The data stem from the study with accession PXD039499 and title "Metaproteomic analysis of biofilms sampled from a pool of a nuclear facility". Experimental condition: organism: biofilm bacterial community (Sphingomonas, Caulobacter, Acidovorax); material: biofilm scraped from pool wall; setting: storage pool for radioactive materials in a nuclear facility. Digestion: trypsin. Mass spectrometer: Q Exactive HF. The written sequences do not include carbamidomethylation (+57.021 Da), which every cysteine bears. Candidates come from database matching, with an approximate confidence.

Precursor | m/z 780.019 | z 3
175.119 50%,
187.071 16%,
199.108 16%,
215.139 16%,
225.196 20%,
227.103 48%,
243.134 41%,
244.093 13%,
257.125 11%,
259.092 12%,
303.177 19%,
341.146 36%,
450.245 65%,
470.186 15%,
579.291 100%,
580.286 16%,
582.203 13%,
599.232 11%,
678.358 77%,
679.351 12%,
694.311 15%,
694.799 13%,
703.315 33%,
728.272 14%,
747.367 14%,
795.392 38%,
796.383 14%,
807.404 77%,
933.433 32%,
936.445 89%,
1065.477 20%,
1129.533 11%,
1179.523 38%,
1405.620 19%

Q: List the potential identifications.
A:
* LEAGQTFGEPENEEEVEFQR [very high]

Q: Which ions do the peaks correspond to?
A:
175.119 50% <y1>,
187.071 16% <int GE>,
199.108 16% <int EP-CO>,
215.139 16% <a2>,
225.196 20% <?>,
227.103 48% <int EP>,
243.134 41% <b2>,
244.093 13% <int EN>,
257.125 11% <int AGQ>,
259.092 12% <int EE>,
303.177 19% <y2>,
341.146 36% <int PEN>,
450.245 65% <y3>,
470.186 15% <int EPEN>,
579.291 100% <y4>,
580.286 16% <?>,
582.203 13% <?>,
599.232 11% <int PENEE>,
678.358 77% <y5>,
679.351 12% <?>,
694.311 15% <y11-H2O^2>,
694.799 13% <y11-NH3^2>,
703.315 33% <y11^2>,
728.272 14% <int PENEEE>,
747.367 14% <b7>,
795.392 38% <?>,
796.383 14% <?>,
807.404 77% <y6>,
933.433 32% <b9>,
936.445 89% <y7>,
1065.477 20% <y8>,
1129.533 11% <?>,
1179.523 38% <y9>,
1405.620 19% <y11>

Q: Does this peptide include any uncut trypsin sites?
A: No missed sites.

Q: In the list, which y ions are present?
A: y1, y2, y3, y4, y5, y6, y7, y8, y9 and y11.

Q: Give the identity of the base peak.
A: Assignment for m/z 579.291: y4, i.e. the last 4 residues (EFQR), charge 1+.